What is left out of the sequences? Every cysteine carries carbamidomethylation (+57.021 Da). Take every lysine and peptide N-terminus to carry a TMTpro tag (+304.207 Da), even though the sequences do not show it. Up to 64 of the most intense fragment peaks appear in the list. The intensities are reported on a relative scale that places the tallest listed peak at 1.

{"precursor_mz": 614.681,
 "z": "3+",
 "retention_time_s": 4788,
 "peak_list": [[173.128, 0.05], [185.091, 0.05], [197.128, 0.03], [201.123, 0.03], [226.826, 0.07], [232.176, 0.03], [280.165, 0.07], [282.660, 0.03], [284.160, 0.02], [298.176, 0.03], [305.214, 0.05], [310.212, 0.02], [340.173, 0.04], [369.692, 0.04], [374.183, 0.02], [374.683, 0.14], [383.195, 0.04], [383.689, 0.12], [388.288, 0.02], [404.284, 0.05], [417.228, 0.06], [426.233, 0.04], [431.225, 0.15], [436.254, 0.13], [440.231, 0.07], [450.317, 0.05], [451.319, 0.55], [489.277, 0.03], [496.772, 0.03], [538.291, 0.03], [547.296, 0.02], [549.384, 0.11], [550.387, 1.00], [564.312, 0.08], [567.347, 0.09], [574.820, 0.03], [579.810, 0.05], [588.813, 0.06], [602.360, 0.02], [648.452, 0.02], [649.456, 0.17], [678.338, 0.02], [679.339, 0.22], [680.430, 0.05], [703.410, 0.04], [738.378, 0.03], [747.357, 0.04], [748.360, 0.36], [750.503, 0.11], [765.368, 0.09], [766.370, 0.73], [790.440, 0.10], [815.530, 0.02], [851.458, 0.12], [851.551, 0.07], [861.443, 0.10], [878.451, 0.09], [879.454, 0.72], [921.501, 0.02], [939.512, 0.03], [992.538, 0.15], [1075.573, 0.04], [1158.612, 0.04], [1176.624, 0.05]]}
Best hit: VYLN(deam)GSLSTLNSLR
Reliability: 85%
Chemical formula: C75[13C]7H137N19[15N]2O26
Calculated monoisotopic mass: 1841.0219 Da
Matched intensity: 7%
Cleavages seen: 8 of 13
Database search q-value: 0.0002
Protein: DNA repair protein RecN (recN, Q6MII4)
Residues: 106-119
Organism: Bdellovibrio bacteriovorus
Precursor neutral mass: 1841.021 Da
Residues the ladder does not order: N4-S6, N11-R14
Ions assigned: y7 (790.440), b2 (567.347), b1 (404.284), b3 (680.430), intact tag (305.214), y6 (703.410), b6 (939.512), y4 (489.277), y5 (602.360), b6-H2O (921.501)

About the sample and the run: Enzyme: trypsin. The experiment used Orbitrap Fusion Lumos as its mass spectrometer.